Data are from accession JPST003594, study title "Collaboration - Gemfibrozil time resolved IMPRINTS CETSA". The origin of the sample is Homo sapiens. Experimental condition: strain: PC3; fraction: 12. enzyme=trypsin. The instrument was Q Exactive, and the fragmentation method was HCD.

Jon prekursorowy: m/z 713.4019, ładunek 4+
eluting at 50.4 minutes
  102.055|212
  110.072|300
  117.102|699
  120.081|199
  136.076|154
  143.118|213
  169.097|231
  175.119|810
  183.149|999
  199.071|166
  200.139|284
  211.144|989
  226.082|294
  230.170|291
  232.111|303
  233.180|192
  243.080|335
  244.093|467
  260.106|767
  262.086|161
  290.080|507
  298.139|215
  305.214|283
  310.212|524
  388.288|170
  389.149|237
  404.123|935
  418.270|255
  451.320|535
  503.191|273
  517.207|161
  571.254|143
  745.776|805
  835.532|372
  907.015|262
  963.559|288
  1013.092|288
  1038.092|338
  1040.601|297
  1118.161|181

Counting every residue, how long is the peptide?
A total of 19 residues.

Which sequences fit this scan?
VC[Carbamidomethyl]ENIPIVLC[Carbamidomethyl]GNK[TMTpro]VDIK[TMTpro]DR (confident, 99%)

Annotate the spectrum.
404.123 [int(C[Carbamidomethyl]EN)], 175.119 [y1], 745.776 [y14(3+)], 260.106 [b2], 310.212 [int(PIV)], 835.532 [y4], 232.111 [a2], 1013.092 [y12(2+)], 963.559 [y11(2+)], 305.214 [whole tag], 503.191 [b4], 907.015 [y10(2+)], 418.270 [y4(2+)], 389.149 [b3], 102.055 [Imm-E], 1118.161 [y14(2+)], 517.207 [int(C[Carbamidomethyl]ENI)]

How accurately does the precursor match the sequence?
The error is +1.1 ppm relative to the theoretical m/z of 713.4011.

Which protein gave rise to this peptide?
GTP-binding nuclear protein Ran (RAN, P62826), residues 111 to 129.

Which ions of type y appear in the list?
y1, y4, y10, y11, y12 and y14.